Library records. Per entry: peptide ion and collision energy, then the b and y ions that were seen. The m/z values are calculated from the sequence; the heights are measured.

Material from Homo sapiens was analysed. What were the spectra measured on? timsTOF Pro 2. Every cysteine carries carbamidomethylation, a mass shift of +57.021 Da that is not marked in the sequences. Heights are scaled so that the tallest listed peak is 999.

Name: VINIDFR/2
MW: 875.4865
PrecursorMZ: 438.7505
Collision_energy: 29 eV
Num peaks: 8
322.187 208 y2
327.203 353 b3
437.214 702 y3
550.298 357 y4
555.314 33 b5
664.341 999 y5
702.382 401 b6
777.425 661 y6

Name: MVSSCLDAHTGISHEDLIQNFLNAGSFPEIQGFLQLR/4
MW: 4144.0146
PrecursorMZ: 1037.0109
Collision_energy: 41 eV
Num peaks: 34
416.262 330 y3
487.793 355 y8 2+
529.346 192 y4
565.211 112 b5
600.840 615 y10 2+
636.789 340 b12 2+
674.375 967 y11 2+
678.295 112 b6
717.891 150 y12 2+
733.436 999 y6
746.401 435 y13 2+
781.920 323 y14 2+
838.941 577 y15 2+
861.494 516 y7
870.869 237 b16 2+
895.483 224 y16 2+
927.411 343 b17 2+
974.578 247 y8
983.953 189 b18 2+
1047.983 733 b19 2+
1103.621 125 y9
1105.004 314 b20 2+
1178.538 183 b21 2+
1200.674 541 y10
1235.080 291 b22 2+
1292.102 154 b23 2+
1325.187 192 y23 2+
1327.620 240 b24 2+
1347.742 141 y11
1356.131 211 b25 2+
1399.647 202 b26 2+
1434.774 163 y12
1473.182 333 b27 2+
1491.795 58 y13

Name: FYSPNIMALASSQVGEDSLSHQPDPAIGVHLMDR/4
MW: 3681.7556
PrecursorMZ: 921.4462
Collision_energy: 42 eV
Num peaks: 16
336.168 956 y5 2+
398.171 999 b3
470.755 64 y8 2+
554.800 692 y10 2+
609.267 171 b5
671.329 528 y5
722.351 450 b6
793.399 64 y14 2+
827.419 421 y7
924.428 778 b8
994.486 400 y18 2+
1037.512 150 b9
1059.008 264 y19 2+
1087.518 421 y20 2+
1201.082 450 y22 2+
1320.673 300 y12

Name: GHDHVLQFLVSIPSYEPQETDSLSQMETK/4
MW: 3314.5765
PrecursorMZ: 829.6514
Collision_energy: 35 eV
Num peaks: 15
524.272 977 b9 2+
546.242 68 b5
573.806 909 b10 2+
617.322 879 b11 2+
636.302 999 y5
673.864 841 b12 2+
723.334 180 y6
747.343 909 y13 2+
836.418 263 y7
911.960 751 b16 2+
934.453 683 b8
985.438 811 y17 2+
1135.031 488 y20 2+
1139.525 541 y10
1404.677 541 b25 2+

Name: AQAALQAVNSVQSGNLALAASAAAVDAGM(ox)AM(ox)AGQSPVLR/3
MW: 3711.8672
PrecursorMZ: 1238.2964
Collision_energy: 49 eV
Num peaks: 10
484.324 596 y4
571.356 797 y5
718.337 898 y14 2+
753.425 999 b8
756.436 818 y7
827.473 575 y8
867.468 575 b9
974.509 666 y9
1192.581 202 y11
1435.667 939 y14

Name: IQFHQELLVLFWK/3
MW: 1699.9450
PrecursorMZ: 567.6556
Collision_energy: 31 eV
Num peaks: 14
480.261 473 y3
593.345 692 y4
656.874 692 y10 2+
692.413 526 y5
730.408 938 y11 2+
783.378 894 b6
794.438 868 y12 2+
805.497 999 y6
896.462 368 b7
918.581 202 y7
1009.547 438 b8
1108.615 570 b9
1175.682 359 y9
1221.699 692 b10

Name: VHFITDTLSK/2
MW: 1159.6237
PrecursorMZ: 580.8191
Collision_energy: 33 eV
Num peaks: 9
237.135 301 b2
347.229 596 y3
448.277 457 y4
497.287 475 b4
563.304 999 y5
664.351 367 y6
777.435 409 y7
814.409 355 b7
924.504 505 y8

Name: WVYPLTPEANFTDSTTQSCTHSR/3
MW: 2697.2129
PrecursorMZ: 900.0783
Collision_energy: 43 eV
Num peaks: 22
262.151 799 y2
286.155 708 b2
449.218 881 b3
500.258 509 y4
640.270 672 y11 2+
659.355 345 b5
660.288 999 y5
747.320 690 y6
760.403 599 b6
764.328 518 y13 2+
821.350 763 y14 2+
875.379 599 y7
969.916 908 y17 2+
976.427 645 y8
1020.440 799 y18 2+
1076.982 654 y19 2+
1077.474 690 y9
1125.508 936 y20 2+
1164.506 618 y10
1207.040 745 y21 2+
1279.533 627 y11
1380.581 363 y12

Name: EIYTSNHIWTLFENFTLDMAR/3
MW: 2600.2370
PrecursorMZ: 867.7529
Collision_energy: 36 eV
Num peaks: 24
243.134 676 b2
377.197 532 y3
484.237 625 y8 2+
548.758 288 y9 2+
605.308 712 y5
622.292 941 y10 2+
623.299 934 b10 2+
679.841 489 b11 2+
706.355 999 y6
729.358 589 y12 2+
753.375 431 b12 2+
822.398 331 y13 2+
853.424 568 y7
874.918 848 b14 2+
878.940 755 y14 2+
948.452 913 b15 2+
958.463 359 b8
967.467 216 y8
1096.509 518 y9
1180.062 769 y19 2+
1243.578 525 y10
1245.590 474 b10
1358.674 352 b11
1634.785 367 b13

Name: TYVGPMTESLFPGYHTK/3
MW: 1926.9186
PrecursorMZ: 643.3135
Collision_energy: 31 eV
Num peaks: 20
248.160 559 y2
265.118 537 b2
351.682 345 y6 2+
364.187 353 b3
605.304 327 y5
649.301 371 b6
702.357 476 y6
705.840 493 y12 2+
750.349 319 b7
754.366 414 y13 2+
782.877 999 y14 2+
832.411 327 y15 2+
849.425 301 y7
879.392 144 b8
962.509 100 y8
966.424 188 b9
1049.542 205 y9
1079.508 218 b10
1178.584 231 y10
1279.632 227 y11

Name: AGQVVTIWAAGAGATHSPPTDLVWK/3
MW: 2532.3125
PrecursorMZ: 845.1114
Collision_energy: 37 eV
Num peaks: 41
257.124 378 b3
333.192 175 y2
356.193 264 b4
432.261 135 y3
455.261 92 b5
545.345 86 y4
556.309 542 b6
590.311 102 y10 2+
660.372 75 y5
669.393 386 b7
676.354 113 y12 2+
704.865 216 y13 2+
740.383 186 y14 2+
768.894 426 y15 2+
804.412 411 y16 2+
838.431 13 b18 2+
839.931 378 y17 2+
855.472 118 b8
858.472 85 y7
926.509 315 b9
932.971 999 y18 2+
955.525 270 y8
989.513 827 y19 2+
997.547 123 b10
1040.036 929 y20 2+
1042.557 153 y9
1054.568 42 b11
1089.571 874 y21 2+
1125.605 92 b12
1139.105 403 y22 2+
1179.616 60 y10
1182.627 56 b13
1194.111 49 b24 2+
1231.645 66 y24 2+
1253.664 32 b14
1280.663 44 y11
1351.700 109 y12
1408.722 97 y13
1479.759 42 y14
1536.781 79 y15
1607.818 103 y16

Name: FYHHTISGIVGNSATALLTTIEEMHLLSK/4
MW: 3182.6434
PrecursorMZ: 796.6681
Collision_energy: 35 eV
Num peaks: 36
347.229 437 y3
443.714 484 b7 2+
448.198 354 b3
460.313 515 y4
472.225 484 b8 2+
528.767 437 b9 2+
550.294 697 y9 2+
578.301 999 b10 2+
597.372 349 y5
606.812 806 b11 2+
651.342 755 y11 2+
663.833 484 b12 2+
686.305 297 b5
707.349 432 b13 2+
707.884 458 y12 2+
728.412 338 y6
764.426 406 y13 2+
799.389 166 b6
799.945 364 y14 2+
850.469 427 y15 2+
857.455 161 y7
885.987 859 y16 2+
929.503 411 y17 2+
943.442 468 b8
986.498 354 y8
986.525 421 y18 2+
1015.035 848 y19 2+
1056.526 609 b9
1064.570 630 y20 2+
1099.582 375 y9
1149.622 359 y22 2+
1155.595 109 b10
1193.138 442 y23 2+
1200.629 146 y10
1228.626 343 b23 2+
1527.845 52 y13